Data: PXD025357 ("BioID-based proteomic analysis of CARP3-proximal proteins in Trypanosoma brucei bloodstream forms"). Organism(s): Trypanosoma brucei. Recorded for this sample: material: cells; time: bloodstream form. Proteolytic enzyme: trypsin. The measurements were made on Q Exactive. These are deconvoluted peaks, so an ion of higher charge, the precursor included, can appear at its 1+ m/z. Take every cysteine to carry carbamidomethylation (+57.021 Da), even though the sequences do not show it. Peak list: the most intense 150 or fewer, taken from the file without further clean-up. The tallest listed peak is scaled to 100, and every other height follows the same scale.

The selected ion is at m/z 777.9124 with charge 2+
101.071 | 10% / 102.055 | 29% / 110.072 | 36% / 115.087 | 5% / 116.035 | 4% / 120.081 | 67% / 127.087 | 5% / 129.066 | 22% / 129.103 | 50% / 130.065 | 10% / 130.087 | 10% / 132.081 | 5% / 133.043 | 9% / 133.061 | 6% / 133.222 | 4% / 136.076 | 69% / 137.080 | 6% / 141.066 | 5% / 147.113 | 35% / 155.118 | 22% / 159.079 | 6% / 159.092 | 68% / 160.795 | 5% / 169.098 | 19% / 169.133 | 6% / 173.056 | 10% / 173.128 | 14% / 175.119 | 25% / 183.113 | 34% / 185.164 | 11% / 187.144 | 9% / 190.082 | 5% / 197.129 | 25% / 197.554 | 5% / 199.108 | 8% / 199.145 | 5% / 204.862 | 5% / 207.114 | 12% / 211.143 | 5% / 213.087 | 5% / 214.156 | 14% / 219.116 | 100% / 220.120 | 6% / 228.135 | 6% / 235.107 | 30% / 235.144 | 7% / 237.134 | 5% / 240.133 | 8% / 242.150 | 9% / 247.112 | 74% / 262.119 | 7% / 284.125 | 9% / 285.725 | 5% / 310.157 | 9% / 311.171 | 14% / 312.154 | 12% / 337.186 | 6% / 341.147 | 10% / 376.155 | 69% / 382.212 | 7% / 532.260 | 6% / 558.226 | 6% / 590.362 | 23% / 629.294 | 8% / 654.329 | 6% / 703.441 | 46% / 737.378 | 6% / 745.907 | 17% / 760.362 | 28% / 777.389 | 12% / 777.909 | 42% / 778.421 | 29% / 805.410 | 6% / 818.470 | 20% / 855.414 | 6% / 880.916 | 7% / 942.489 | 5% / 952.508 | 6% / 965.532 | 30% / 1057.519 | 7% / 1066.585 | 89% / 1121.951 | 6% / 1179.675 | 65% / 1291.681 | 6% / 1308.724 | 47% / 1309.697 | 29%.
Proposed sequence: M(+15.99)VELTFDLSSLRK
Probability correct: 99%
Modifications: oxidation on M1
Calculated mass: 1553.8123 Da
Intensity explained: 52%
Bond coverage: 8 of 12
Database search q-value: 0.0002
Protein: Acetyl-CoA carboxylase, putative (Tb08.10K10.720, Q57YR7)
Location: 1259-1271
Protein's organism: Trypanosoma brucei
Measured neutral mass: 1553.810 Da
Ions assigned:
mz,ion
147.113,y1
590.362,y5
703.441,y6
818.470,y7
965.532,y8
1066.585,y9
1179.675,y10
1308.724,y11
247.112,b2
376.155,b3
129.103,y1-H2O
130.087,y1-NH3
1291.681,y11-NH3
183.113,b2-CH4SO
312.154,b3-CH4SO
219.116,a2
777.909,parent++
102.055,immonium E
120.081,immonium F
220.120,a2 isotope